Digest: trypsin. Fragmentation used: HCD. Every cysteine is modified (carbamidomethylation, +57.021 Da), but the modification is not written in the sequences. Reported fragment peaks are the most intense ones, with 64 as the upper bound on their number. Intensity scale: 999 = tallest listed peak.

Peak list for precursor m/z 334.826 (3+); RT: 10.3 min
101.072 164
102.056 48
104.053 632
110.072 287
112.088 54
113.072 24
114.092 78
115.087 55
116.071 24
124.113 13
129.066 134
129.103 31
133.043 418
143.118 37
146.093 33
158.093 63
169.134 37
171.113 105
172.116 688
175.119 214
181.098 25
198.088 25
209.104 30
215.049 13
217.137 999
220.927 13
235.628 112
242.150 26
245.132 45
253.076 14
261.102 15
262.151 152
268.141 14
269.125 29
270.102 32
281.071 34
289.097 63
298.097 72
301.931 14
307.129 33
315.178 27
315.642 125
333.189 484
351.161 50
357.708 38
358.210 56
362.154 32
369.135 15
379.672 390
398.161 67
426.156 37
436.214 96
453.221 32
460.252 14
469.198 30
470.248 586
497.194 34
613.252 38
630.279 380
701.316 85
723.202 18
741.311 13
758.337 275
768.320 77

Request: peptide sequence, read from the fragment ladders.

The neutral mass is 1001.456 Da for the 3+ precursor at m/z 334.826.

Starting from water plus a proton (19.018), the y series reads from the C-terminus:
y1 175.119: +156.101 = R
y2 262.151: +87.032 = S
y3 333.189: +71.038 = A
y4 470.248: +137.059 = H
y5 630.279: +160.031 = C(+57.02)
y6 701.316: +71.037 = A
y7 758.337: +57.021 = G
Last y ion to MH+: 244.13 = a gap (could be F + P, or L/I + M, in either order)

b ladder, read from the N-terminal end, beginning with a proton (1.007):
b2 245.132: +244.125 = a gap (could be F + P, or L/I + M, in either order)
b 741.311: +496.179 = a stretch that the mass alone does not identify
MH+ minus water minus the last b ion: 243.14 = a gap (could be D + K, or R + S, in either order)

Result: [244.125]GACHASR, incomplete where a mass is shown.

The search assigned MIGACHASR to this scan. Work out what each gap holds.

244.125: MI, 244.125 by calculation
Calculated mass 1001.454 Da; observed 1001.456 Da.

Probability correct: 0.99
Fragment annotation: 101.072 = internal-GA-CO, 104.053 = M immonium, 110.072 = H immonium, 112.088 = R-NH3 immonium, 129.066 = internal-GA, 133.043 = C(cam) immonium, 143.118 = internal-IG-CO, 158.093 = y1-NH3, 171.113 = internal-IG, 175.119 = y1, 209.104 = internal-HA, 217.137 = a2, 235.628 = y4++, 242.150 = internal-IGA, 245.132 = b2, 262.151 = y2, 270.102 = internal-CH-CO, 289.097 = internal-GAC, 298.097 = internal-CH, 307.129 = y5-NH3++, 315.178 = y3-H2O, 315.642 = y5++, 333.189 = y3, 351.161 = y6++, 362.154 = b7-H2O++, 369.135 = internal-ACH, 379.672 = y7++, 426.156 = internal-GACH, 436.214 = y8++, 453.221 = y4-NH3, 470.248 = y4, 613.252 = y5-NH3, 630.279 = y5, 701.316 = y6, 741.311 = b7, 758.337 = y7